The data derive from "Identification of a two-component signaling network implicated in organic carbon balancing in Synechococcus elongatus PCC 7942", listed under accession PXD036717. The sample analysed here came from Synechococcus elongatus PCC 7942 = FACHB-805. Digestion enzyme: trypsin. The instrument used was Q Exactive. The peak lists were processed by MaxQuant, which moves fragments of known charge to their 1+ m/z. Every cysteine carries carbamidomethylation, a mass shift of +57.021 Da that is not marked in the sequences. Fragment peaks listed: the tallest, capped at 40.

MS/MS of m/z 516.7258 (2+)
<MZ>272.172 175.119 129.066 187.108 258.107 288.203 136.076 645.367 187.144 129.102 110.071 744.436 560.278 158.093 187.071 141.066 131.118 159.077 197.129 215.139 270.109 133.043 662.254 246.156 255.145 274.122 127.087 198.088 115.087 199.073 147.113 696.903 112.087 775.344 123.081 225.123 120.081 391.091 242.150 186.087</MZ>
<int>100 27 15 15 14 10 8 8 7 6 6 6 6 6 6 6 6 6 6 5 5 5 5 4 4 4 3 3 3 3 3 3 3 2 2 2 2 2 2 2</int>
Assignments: y1 +R 175.119, y2 +P 272.172, y5 +CDD 662.254, y6 +L 775.344, b2 +AG 129.066, b3 +E 258.107, y1-NH3 158.093, y2-NH3 255.145, int. GE-CO 159.077, int. GE 187.071, int. LC 274.122, int. CDD 391.091, Imm-R-NH3 112.087, Imm-C(cam) 133.043
Assignment: AGELCDDPR [firm, 98%]
Mods: only the fixed ones; Precursor mass error: +2.7 ppm; Explained intensity: 60%; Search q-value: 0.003; From protein: Nitrate import ATP-binding protein NrtC (nrtC, P38045); Protein positions: 506-514; Observed mass: 1031.437 Da